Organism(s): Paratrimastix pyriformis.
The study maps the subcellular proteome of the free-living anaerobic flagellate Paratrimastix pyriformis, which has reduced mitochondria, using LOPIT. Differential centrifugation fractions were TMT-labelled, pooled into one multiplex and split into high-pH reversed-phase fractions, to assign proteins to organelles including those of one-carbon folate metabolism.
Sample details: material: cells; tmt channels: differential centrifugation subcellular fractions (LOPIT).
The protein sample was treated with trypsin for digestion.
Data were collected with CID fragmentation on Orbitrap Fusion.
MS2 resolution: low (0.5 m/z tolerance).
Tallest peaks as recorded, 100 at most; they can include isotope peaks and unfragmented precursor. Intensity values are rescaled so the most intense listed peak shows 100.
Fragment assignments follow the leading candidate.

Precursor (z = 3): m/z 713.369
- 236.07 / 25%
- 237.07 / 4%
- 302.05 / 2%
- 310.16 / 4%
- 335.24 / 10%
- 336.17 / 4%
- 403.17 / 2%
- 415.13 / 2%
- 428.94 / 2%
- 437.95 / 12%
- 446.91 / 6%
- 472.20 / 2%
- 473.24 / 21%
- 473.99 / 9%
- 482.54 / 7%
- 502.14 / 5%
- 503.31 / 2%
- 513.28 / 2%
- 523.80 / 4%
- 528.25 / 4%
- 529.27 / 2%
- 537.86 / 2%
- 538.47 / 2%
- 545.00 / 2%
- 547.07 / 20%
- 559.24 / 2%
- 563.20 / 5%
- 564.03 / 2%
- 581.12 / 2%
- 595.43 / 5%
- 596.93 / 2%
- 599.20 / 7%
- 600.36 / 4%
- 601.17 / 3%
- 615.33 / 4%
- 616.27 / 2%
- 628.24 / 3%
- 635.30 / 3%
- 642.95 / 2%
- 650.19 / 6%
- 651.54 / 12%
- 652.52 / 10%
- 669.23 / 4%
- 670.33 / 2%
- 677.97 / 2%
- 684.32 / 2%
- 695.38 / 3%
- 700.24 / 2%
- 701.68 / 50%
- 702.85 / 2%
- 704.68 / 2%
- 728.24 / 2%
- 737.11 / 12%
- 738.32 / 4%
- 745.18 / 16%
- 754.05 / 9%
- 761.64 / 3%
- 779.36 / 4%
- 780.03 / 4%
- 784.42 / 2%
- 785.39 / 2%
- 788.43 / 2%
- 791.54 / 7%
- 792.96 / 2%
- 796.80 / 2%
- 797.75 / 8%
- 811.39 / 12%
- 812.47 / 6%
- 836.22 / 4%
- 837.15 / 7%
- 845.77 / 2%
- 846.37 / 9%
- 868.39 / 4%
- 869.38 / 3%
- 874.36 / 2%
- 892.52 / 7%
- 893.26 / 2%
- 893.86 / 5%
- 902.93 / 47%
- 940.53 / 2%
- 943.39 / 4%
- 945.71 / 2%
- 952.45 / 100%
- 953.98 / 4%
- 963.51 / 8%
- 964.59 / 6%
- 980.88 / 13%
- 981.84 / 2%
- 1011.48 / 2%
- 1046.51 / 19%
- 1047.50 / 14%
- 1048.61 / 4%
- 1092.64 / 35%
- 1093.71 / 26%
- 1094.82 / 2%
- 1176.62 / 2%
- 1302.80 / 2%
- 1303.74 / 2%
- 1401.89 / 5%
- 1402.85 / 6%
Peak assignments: 236.07 -> y2, 335.24 -> y3, 547.07 -> b8^2, 563.20 -> y5, 564.03 -> y5 isotope, 595.43 -> b9^2, 650.19 -> y6, 701.68 -> b11^2, 745.18 -> b12^2, 788.43 -> b13^2, 791.54 -> b5, 846.37 -> b14^2, 892.52 -> b6, 902.93 -> b15^2, 952.45 -> b16^2, 963.51 -> b7, 964.59 -> b7 isotope, 980.88 -> b17^2, 1046.51 -> y10, 1047.50 -> y10 isotope, 1092.64 -> b8, 1093.71 -> b8 isotope, 1302.80 -> b10, 1401.89 -> b11
Plausible peptides:
  [TMT6plex]-GILDYTAEPIVSSDIVGC[Carbamidomethyl] 99%
Formula: C91[13C]4H153N20[15N]O32S; Bond coverage: 13 of 17; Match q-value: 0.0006; Protein: Glyceraldehyde-3-phosphate dehydrogenase (GAPDH3, A0SNX1); Position in protein: 286-303; Taxon: Paratrimastix pyriformis; Cleavage: one end was not made by the enzyme